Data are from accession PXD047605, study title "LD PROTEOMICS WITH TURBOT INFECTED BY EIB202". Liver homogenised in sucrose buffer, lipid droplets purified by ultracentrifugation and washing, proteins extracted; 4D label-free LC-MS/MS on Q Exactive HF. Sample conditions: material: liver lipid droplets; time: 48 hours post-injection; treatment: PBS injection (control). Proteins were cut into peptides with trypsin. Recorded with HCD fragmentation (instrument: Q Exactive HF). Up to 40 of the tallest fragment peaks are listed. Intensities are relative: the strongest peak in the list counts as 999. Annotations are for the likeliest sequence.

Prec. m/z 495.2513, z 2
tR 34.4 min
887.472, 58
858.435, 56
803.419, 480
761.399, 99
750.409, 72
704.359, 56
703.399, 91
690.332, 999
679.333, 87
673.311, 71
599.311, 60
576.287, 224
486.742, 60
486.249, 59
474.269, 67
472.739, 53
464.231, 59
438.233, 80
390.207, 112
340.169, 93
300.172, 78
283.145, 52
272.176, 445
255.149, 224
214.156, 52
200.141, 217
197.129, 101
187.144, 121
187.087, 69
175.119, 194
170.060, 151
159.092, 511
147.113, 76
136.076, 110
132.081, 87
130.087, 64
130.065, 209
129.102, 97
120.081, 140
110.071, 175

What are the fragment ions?
159.09 → Imm-W
175.12 → y1
272.18 → a2
300.17 → b2
390.21 → y3
486.25 → precursor-H2O²⁺
486.74 → precursor-NH3²⁺
576.29 → y4
673.31 → y5-NH3
690.33 → y5
803.42 → y6

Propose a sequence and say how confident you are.
WLNWTNR
Confidence in the match: 0.99

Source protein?
Dynamin-like GTPase OPA1, mitochondrial (F2P81_005581, A0A6A4TAY0), residues 781 to 787 (other genes whose proteins hold it: 2).

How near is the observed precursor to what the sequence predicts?
Theoretical m/z 495.2512; mass error +0.1 ppm.